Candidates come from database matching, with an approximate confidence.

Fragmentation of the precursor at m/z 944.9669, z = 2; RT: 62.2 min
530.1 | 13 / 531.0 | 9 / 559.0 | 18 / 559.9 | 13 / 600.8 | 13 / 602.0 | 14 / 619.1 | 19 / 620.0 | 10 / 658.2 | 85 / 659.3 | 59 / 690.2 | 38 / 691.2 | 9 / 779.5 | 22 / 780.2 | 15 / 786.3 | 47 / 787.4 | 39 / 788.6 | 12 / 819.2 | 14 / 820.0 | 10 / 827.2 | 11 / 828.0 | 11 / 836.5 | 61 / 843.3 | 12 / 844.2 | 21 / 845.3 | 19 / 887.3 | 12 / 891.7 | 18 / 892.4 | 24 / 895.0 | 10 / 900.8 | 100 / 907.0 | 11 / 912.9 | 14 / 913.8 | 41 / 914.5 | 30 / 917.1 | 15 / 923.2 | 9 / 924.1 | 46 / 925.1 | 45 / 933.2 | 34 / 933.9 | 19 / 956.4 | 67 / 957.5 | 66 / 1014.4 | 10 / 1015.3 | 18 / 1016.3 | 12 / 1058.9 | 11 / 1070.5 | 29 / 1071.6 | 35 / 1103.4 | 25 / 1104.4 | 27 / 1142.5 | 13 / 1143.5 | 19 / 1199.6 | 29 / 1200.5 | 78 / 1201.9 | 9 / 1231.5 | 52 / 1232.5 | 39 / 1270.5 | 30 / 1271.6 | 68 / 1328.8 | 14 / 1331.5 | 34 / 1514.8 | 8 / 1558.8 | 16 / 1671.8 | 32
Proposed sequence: (tmt)-DTLVQGLNEAGDDLEA
P(correct): 99%
Close rivals: -
Formula: C76[13C]4H130N19[15N]O32
Precursor mass error: -3.8 ppm
Intensity explained: 31%
Backbone bonds with an ion: 8 of 15
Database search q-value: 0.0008
Source protein: eIF5-mimic protein 1 (BZW2, Q9Y6E2)
Position in protein: 32-47
Organism: Homo sapiens
Precursor neutral mass: 1887.919 Da
Order taken from the database: D1-L3, G11-A16
Assignments:
619.1 y_6
690.2 y_7
819.2 y_8
933.2 y_9
1103.4 y_11
1231.5 y_12
559.0 b_3
658.2 b_4
786.3 b_5
843.3 b_6
956.4 b_7
1070.5 b_8
1199.6 b_9
1270.5 b_10
691.2 y_7 isotope
1232.5 y_12 isotope

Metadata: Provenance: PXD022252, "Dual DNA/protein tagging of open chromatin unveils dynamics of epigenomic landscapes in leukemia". The sample was obtained from Homo sapiens. Sample details: material: nuclear lysate; extract: streptavidin enrichment of biotin-tagged chromatin proteins. The digesting enzyme was trypsin. The instrument was LTQ Orbitrap, and the fragmentation method was CID. Expect fragment mass errors of up to 0.5 m/z.